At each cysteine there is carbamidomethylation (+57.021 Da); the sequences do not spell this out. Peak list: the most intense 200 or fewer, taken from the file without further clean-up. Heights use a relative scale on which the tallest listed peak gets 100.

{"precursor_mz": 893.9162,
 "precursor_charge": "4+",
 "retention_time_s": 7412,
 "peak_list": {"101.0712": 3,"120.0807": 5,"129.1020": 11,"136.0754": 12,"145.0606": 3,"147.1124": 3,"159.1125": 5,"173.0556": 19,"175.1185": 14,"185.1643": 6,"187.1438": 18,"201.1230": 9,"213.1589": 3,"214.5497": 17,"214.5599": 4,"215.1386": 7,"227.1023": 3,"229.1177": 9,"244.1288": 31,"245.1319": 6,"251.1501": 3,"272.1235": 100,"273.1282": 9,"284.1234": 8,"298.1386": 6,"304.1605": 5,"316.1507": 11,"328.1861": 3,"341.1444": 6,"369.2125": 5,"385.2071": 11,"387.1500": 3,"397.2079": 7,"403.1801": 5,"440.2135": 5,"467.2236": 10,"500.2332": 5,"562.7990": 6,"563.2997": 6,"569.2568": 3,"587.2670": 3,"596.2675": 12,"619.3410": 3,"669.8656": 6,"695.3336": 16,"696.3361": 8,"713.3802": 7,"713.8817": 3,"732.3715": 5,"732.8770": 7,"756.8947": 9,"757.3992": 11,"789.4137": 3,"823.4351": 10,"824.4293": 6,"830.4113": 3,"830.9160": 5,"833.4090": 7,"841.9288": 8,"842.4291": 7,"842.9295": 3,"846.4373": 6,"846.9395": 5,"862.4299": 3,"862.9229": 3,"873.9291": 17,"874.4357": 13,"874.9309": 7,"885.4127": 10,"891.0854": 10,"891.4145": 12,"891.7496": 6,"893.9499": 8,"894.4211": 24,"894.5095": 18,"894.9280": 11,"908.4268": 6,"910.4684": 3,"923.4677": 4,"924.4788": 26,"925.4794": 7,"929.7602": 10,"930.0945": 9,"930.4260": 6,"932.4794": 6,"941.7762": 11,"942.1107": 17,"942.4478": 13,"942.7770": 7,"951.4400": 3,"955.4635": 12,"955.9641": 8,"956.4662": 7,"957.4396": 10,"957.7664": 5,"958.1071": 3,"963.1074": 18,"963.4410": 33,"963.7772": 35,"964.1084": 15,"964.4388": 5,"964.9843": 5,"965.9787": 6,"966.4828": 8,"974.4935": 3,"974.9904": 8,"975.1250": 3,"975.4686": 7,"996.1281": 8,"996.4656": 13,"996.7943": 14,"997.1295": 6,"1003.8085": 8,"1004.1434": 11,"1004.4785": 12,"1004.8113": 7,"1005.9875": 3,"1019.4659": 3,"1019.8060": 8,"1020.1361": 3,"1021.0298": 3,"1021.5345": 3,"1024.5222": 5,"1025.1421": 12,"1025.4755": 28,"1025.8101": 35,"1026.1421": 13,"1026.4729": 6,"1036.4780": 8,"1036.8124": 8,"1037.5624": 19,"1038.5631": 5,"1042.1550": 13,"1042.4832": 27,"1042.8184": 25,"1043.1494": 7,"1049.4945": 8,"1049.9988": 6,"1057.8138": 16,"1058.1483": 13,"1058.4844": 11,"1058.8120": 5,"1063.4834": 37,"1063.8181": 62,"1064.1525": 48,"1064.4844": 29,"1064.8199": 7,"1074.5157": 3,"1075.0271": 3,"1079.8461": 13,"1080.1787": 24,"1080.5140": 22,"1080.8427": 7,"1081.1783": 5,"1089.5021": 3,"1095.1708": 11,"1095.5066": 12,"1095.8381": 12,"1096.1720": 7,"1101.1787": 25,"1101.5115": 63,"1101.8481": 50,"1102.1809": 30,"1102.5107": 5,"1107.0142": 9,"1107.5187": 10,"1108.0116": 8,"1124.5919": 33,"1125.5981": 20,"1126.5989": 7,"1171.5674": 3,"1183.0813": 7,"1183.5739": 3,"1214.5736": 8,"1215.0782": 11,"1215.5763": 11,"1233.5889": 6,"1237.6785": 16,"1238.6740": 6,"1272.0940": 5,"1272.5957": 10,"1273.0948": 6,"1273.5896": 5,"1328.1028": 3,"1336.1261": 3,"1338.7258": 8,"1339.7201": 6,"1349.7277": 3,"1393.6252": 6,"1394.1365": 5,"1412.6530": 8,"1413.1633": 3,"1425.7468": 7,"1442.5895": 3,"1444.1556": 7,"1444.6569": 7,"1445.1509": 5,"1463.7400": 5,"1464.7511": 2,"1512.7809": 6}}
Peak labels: imm. Q at 101.0712; imm. Y at 136.0754; a2 at 145.0606; b2 at 173.0556; y1 at 175.1185; int VL-CO at 185.1643; int TL-CO at 187.1438; int VT at 201.1230; int VL at 213.1589; int TL at 215.1386; int LD at 229.1177; a3 at 244.1288; a3 isotope at 245.1319; b3 at 272.1235; b3 isotope at 273.1282; int LDS-H2O at 298.1386; y2 at 304.1605; int LDS at 316.1507; int VLD at 328.1861; b4 at 385.2071; int DSVT at 403.1801; y3 at 467.2236; b5 at 500.2332; y9++ at 562.7990; y9++ isotope at 563.2997; b6-H2O at 569.2568; b6 at 587.2670; y4 at 596.2675; y10++ at 619.3410; y11++ at 669.8656; y5 at 695.3336; y5 isotope at 696.3361; y12++ at 713.3802; y12++ isotope at 713.8817; y13++ at 756.8947; y13++ isotope at 757.3992; y6 at 823.4351; y14++ at 830.4113; y14++ isotope at 830.9160; y15-CH4SO++ at 841.9288; y15-CH4SO++ isotope at 842.4291; y15-CH4SO++ 2nd isotope at 842.9295; y15++ at 873.9291; y15++ isotope at 874.4357; y15++ 2nd isotope at 874.9309; y23+++ at 891.0854; y23+++ isotope at 891.4145; y23+++ 2nd isotope at 891.7496; y16-CH4SO++ at 923.4677; y7 at 924.4788; y7 isotope at 925.4794; y16++ at 955.4635; y16++ isotope at 955.9641; y16++ 2nd isotope at 956.4662; y25+++ at 963.1074; y25+++ isotope at 963.4410; y25+++ 2nd isotope at 963.7772; y25+++ 3rd isotope at 964.1084; y26+++ at 996.1281; y26+++ isotope at 996.4656; y26+++ 2nd isotope at 996.7943; y26+++ 3rd isotope at 997.1295; y17++ at 1005.9875; y27+++ at 1025.1421; y27+++ isotope at 1025.4755; y27+++ 2nd isotope at 1025.8101; y27+++ 3rd isotope at 1026.1421; y8 at 1037.5624; y8 isotope at 1038.5631; y18++ at 1049.4945; y18++ isotope at 1049.9988; y28+++ at 1063.4834; y28+++ isotope at 1063.8181; y28+++ 2nd isotope at 1064.1525; y28+++ 3rd isotope at 1064.4844; y29+++ at 1101.1787; y29+++ isotope at 1101.5115; y29+++ 2nd isotope at 1101.8481; y29+++ 3rd isotope at 1102.1809; y19++ at 1107.0142; y19++ isotope at 1107.5187; y19++ 2nd isotope at 1108.0116; y9 at 1124.5919; y9 isotope at 1125.5981; y9 2nd isotope at 1126.5989; y21++ at 1214.5736; y21++ isotope at 1215.0782; y21++ 2nd isotope at 1215.5763; y10 at 1237.6785; y10 isotope at 1238.6740; y22++ at 1272.0940; y22++ isotope at 1272.5957; y22++ 2nd isotope at 1273.0948; y22++ 3rd isotope at 1273.5896; y23++ at 1336.1261; y11 at 1338.7258; y11 isotope at 1339.7201; y24++ at 1393.6252; y24++ isotope at 1394.1365; y12 at 1425.7468; y25++ at 1444.1556; y25++ isotope at 1444.6569; y25++ 2nd isotope at 1445.1509; y13 at 1512.7809
Putative peptide: DGVLDSVTDQDSKDSTYSM[+15.9949]SSTLSLTKVEYER
ID confidence: 0.99
Close rivals: none
Modifications: oxidation on M19
Formula: C148H238N38O62S
Precursor error: -0.1 ppm
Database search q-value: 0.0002
Stretches of unproven order: D1-G2, S12-K13

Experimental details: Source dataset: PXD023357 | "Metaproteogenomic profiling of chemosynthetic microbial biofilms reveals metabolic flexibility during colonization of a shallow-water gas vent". Sample conditions: organism: microbial mat metagenome (Epsilon- and Gammaproteobacteria); material: filamentous microbial biofilm; setting: shallow-water marine gas vent, about 3 m depth; extract: total protein, Laemmli buffer and urea, in-gel trypsin digest; method: label-free nanoLC-MS/MS, C18, Q Exactive HF, data-dependent acquisition. Proteins were proteolysed with trypsin.